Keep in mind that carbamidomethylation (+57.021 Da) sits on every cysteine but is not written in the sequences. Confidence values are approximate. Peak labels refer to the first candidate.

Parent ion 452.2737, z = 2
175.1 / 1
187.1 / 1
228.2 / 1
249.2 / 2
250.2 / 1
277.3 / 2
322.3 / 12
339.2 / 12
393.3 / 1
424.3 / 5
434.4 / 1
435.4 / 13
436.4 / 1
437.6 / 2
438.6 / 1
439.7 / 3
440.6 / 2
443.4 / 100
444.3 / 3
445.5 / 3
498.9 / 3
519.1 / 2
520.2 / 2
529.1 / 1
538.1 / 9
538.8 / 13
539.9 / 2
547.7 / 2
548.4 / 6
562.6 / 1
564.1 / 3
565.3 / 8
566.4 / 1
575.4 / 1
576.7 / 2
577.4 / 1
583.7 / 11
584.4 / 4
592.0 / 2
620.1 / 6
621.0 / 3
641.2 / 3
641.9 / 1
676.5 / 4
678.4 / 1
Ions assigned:
m/z 322.3: y2
m/z 339.2: b3-NH3
m/z 435.4: y3
m/z 436.4: y3 13C
m/z 443.4: parent-H2O++
m/z 548.4: y4
m/z 565.3: b5-NH3
m/z 566.4: b5-NH3 13C
m/z 676.5: y5
Candidates:
1) QVQIIFR (prob. 99%)
PTMs: none; Elemental formula: C42H70N12O10; Intensity explained: 60%; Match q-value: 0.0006; Measured neutral mass: 902.533 Da; Residues whose order the peaks leave open: Q1-V2, F6-R7

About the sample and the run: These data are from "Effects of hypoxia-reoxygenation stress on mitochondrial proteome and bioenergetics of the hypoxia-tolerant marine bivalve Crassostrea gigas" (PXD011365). Organism of origin: Magallana gigas. Sample details: material: gill mitochondria; extract: phosphoprotein-enriched mitochondrial proteins. Digestion enzyme: trypsin. Fragments were measured at unit resolution, so match them within 0.5 m/z.